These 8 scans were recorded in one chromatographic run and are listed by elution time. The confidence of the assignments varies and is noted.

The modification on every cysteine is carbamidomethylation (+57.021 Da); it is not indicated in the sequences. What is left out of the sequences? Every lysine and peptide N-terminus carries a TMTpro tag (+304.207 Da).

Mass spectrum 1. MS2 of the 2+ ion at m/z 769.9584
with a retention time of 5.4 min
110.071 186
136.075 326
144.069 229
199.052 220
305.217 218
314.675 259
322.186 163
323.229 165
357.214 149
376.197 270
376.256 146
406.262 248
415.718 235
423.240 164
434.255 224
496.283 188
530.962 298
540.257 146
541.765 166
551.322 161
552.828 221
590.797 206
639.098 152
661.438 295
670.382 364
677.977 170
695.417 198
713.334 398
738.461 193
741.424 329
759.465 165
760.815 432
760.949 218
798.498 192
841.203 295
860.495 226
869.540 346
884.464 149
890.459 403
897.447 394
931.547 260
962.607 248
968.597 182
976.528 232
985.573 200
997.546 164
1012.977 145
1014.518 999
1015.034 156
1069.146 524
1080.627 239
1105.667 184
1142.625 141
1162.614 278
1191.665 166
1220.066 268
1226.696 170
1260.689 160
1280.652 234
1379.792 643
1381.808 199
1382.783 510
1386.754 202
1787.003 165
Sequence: EHVAHLLFLR
Confidence: very high, 99%
PTMs: only the fixed ones
Ions assigned:
- 661.438: y5
- 798.498: y6
- 869.540: y7
- 968.597: y8
- 1105.667: y9
- 434.255: b1
- 670.382: b3
- 741.424: b4
- 496.283: b6^2
- 552.828: b7^2
- 406.262: a1
- 760.949: parent-H2O^2
- 110.071: Imm-H

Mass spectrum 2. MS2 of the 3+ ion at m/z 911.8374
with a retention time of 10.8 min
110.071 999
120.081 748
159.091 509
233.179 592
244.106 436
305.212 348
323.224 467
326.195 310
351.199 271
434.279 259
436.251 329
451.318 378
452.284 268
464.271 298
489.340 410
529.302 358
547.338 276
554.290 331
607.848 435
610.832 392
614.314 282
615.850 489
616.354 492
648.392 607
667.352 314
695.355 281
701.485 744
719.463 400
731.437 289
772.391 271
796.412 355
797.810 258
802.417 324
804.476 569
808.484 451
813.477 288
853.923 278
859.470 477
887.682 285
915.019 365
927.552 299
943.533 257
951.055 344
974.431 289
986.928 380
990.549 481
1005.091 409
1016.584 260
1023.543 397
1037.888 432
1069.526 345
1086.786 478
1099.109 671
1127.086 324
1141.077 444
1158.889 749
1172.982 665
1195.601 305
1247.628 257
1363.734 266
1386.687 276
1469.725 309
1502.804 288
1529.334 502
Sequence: LETVGWQLNLQMAHSAQAK
Confidence: high, 90%
PTMs: only the fixed ones
Ions assigned:
- 451.318: y1
- 808.484: y5
- 1016.584: y7
- 1502.804: y11
- 547.338: b2
- 648.392: b3
- 804.476: b5
- 990.549: b6
- 464.271: y6-H2O^2
- 110.071: Imm-H
- 159.091: Imm-W
- 305.212: intact tag

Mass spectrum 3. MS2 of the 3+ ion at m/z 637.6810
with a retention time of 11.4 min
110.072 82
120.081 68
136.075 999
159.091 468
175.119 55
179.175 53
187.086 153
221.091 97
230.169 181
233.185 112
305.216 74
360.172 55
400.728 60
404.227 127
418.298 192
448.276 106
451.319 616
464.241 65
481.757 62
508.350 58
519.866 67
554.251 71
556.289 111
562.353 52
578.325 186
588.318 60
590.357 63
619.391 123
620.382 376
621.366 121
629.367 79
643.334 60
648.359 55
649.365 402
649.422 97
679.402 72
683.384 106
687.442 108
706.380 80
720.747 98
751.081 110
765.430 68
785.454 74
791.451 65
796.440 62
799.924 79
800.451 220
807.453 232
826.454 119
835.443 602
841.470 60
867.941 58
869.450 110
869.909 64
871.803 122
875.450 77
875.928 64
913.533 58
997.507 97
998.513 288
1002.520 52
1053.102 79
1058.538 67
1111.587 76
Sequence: LCAWYLYGEK
Confidence: very high, 99%
PTMs: only the fixed ones
Ions assigned:
- 451.319: y1
- 800.451: y4
- 400.728: y4^2
- 913.533: y5
- 418.298: b1
- 578.325: b2
- 649.365: b3
- 835.443: b4
- 998.513: b5
- 1111.587: b6
- 562.353: y2-H2O
- 621.366: a3
- 807.453: a4
- 221.091: int(YG)
- 136.075: Imm-Y
- 159.091: Imm-W
- 305.216: intact tag

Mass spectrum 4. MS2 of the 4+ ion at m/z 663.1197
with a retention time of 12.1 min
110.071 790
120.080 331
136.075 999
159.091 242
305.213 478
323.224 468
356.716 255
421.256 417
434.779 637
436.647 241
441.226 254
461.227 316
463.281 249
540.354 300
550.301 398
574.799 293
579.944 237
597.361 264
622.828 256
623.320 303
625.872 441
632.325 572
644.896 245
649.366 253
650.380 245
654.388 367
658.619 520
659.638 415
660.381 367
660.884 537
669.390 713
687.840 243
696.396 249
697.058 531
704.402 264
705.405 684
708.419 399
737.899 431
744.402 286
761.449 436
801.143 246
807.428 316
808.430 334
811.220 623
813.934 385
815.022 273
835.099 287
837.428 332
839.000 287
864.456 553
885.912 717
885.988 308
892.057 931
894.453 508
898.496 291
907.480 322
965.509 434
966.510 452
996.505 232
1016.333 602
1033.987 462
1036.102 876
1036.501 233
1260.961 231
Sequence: MKPLDGSALYTGSALDFVR
Confidence: very high, 99%
PTMs: only the fixed ones
Ions assigned:
- 421.256: y3
- 649.366: y5
- 807.428: y7
- 864.456: y8
- 965.509: y9
- 434.779: b2^2
- 597.361: b5^2
- 625.872: b6^2
- 669.390: b7^2
- 761.449: b9^2
- 660.381: b7-H2O^2
- 660.884: b7-NH3^2
- 696.396: b8-NH3^2
- 658.619: parent-H2O^4
- 120.080: Imm-F
- 136.075: Imm-Y
- 305.213: intact tag
- 966.510: y9 iso1

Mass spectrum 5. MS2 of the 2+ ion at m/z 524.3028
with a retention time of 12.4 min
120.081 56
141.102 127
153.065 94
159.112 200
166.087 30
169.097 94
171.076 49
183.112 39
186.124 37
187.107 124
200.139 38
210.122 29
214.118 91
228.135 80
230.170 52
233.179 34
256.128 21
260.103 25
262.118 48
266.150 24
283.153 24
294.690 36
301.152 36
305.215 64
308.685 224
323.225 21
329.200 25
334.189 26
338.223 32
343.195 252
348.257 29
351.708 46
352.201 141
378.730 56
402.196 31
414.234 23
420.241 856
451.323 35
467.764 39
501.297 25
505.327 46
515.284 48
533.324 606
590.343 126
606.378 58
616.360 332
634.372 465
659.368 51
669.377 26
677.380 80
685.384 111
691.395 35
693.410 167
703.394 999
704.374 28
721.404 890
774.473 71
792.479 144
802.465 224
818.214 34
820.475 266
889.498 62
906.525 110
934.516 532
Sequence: LDAQSPL
Confidence: low, 60%
Alternative assignments: another sequence or form (low, 40%)
Ions assigned:
- 515.284: y5
- 533.324: b2
- 505.327: a2
- 305.215: intact tag

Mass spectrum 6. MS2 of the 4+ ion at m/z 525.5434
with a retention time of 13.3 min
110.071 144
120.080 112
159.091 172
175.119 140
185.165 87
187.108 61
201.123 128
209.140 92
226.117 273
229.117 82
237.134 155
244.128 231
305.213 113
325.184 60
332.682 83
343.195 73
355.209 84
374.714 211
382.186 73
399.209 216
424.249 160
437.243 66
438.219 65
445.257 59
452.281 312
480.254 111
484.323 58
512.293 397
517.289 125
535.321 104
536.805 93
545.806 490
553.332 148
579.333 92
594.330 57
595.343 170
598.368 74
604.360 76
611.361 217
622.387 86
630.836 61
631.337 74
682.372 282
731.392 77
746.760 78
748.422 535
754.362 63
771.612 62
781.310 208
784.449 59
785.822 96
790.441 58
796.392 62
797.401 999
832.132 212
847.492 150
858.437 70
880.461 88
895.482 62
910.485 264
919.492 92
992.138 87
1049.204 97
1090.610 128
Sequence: FTEDLVGSVVHVLSHR
Confidence: very high, 99%
PTMs: only the fixed ones
Ions assigned:
- 175.119: y1
- 399.209: y3
- 512.293: y4
- 611.361: y5
- 748.422: y6
- 374.714: y6^2
- 847.492: y7
- 424.249: y7^2
- 1090.610: y10
- 545.806: y10^2
- 595.343: y11^2
- 452.281: b1
- 553.332: b2
- 682.372: b3
- 797.401: b4
- 910.485: b5
- 382.186: y3-NH3
- 594.330: y5-NH3
- 731.392: y6-NH3
- 536.805: y10-H2O^2
- 535.321: b2-H2O
- 187.108: int(SV)
- 201.123: int(LS)
- 209.140: int(VH-CO)
- 226.117: int(VGS-H2O)
- 229.117: int(DL)
- 237.134: int(VH)
- 244.128: int(VGS)
- 343.195: int(VGSV)
- 110.071: Imm-H
- 120.080: Imm-F
- 305.213: intact tag

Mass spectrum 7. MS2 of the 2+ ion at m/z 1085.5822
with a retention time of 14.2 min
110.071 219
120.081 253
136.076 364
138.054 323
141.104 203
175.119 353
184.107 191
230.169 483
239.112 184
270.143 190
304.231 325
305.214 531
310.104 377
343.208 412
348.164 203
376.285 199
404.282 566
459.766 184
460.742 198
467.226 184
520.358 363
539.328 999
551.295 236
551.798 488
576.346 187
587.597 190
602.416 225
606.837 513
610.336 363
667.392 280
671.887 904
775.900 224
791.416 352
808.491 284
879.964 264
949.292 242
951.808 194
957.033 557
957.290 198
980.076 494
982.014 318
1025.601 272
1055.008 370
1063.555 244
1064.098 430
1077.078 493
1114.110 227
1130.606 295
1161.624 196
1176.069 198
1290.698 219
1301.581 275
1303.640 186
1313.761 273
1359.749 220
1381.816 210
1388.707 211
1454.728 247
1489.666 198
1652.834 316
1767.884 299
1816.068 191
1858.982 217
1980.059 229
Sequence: VNGSEQTVVAFFIMPAR
Confidence: high, 90%
PTMs: only the fixed ones
Ions assigned:
- 175.119: y1
- 343.208: y3
- 1652.834: y15
- 404.282: b1
- 791.416: b5
- 376.285: a1
- 1077.078: parent-NH3^2
- 120.081: Imm-F
- 305.214: intact tag

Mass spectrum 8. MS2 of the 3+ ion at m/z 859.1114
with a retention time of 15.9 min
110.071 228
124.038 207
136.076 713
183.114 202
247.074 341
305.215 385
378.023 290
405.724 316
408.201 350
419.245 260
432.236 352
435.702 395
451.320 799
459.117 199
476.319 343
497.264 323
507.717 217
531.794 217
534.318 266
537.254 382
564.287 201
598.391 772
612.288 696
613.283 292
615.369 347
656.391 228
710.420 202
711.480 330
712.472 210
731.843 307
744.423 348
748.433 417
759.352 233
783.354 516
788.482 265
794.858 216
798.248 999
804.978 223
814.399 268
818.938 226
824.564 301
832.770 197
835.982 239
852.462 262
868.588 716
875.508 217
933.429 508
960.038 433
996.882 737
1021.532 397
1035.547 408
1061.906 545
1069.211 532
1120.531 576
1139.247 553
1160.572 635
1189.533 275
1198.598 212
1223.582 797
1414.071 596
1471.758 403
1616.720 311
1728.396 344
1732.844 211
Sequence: MVNVDMNDMYAYLLFK
Confidence: high, 90%
PTMs: only the fixed ones
Ions assigned:
- 451.320: y1
- 598.391: y2
- 711.480: y3
- 824.564: y4
- 748.433: b4
- 1223.582: b8
- 136.076: Imm-Y
- 305.215: intact tag

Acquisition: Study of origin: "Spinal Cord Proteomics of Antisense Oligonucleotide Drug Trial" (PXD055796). Origin (species): Homo sapiens. Recorded for this sample: run type: fraction series; material: spinal cord tissue; extract: high-pH reversed-phase peptide fraction; fraction: 25. Proteins were proteolysed with trypsin. The instrument was Orbitrap Astral, and the fragmentation method was HCD.